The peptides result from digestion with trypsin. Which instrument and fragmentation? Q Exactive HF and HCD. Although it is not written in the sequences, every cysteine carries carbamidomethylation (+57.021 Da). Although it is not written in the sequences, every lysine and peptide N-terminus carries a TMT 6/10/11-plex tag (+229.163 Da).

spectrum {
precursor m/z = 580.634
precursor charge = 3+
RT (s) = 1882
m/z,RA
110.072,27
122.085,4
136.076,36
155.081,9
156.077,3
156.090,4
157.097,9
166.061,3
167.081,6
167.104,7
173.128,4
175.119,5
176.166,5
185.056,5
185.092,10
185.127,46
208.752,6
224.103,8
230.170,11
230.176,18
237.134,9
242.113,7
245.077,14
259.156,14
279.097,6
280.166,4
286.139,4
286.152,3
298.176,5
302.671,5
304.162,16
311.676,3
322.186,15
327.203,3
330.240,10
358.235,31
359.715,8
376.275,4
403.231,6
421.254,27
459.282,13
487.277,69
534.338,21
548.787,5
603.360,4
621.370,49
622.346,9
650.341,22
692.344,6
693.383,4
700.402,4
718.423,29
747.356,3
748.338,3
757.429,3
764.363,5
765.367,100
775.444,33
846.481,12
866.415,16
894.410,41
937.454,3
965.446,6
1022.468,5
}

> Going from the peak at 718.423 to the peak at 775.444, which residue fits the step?
The interval measures 57.021 and matches glycine (G), residue mass 57.021.

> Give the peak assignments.
y1 (175.119), y6 (718.423), y6 2+ (359.715), y7 (775.444), y8 (846.481), b1 (358.235), b2 (487.277), b3 (650.341), b4 (765.367), b5 (894.410), b6 (965.446), b7 (1022.468), b4-H2O (747.356), b4-NH3 (748.338), a1 (330.240), a2 (459.282), a3 (622.346), a5 (866.415), a6 (937.454), int. GP (155.081), int. VH (237.134), int. DE (245.077), int. YD (279.097), immonium H (110.072), immonium Y (136.076), tag ion (230.170)

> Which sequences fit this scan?
QEYDEAGPPIVHR
Chance of being right: 0.90
Runners-up: none close

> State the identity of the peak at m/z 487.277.
The ion b2 gives the peak at m/z 487.277; it corresponds to the first 2 residues (QE), charge 1+.

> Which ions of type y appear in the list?
y1, y6, y7 and y8.

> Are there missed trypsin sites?
No.

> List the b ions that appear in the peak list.
b1, b2, b3, b4, b5, b6 and b7.